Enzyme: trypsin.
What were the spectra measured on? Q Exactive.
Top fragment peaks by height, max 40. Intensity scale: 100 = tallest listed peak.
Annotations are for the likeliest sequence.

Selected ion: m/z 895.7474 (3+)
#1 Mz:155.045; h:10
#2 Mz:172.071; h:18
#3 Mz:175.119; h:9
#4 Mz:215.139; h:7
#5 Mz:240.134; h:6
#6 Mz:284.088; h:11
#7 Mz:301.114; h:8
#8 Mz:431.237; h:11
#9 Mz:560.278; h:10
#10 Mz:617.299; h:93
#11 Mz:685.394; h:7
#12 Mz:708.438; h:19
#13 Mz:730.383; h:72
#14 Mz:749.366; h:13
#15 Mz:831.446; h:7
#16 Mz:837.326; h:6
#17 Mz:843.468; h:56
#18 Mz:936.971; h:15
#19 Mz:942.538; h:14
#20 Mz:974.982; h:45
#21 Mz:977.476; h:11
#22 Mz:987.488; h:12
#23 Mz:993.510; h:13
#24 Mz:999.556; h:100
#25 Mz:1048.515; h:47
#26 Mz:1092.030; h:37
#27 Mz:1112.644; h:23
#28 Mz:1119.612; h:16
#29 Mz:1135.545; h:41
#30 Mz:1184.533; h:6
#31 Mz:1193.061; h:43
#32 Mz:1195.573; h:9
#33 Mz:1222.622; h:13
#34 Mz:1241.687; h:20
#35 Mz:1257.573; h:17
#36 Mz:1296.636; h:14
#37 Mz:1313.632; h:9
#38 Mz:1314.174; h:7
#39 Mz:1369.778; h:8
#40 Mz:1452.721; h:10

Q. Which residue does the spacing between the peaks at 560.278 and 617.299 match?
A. They sit 57.021 apart, and that matches glycine (G) (residue mass 57.021).

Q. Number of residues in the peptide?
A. It has 24 residues.

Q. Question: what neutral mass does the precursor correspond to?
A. The value is 2684.220 Da, the product of (m/z − 1.00728) and 3.

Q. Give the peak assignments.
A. y9 999.556, y5 617.299, y6 730.383, y7 843.468, y18^2 1048.515, y17^2 974.982, y21^2 1193.061, y20^2 1135.545, y19^2 1092.030, y10 1112.644, y11 1241.687, b2 172.071, y22^2 1257.573, y8 942.538, b3-NH3 284.088, y3 431.237, y4 560.278, b2-NH3 155.045, y1 175.119, y12 1369.778, b3 301.114, y12^2 685.394, y14^2 831.446

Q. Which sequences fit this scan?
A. GNEDSSFGDDYEKEIGVLLGEQQR
Estimated probability: 0.99
Next best: none in contention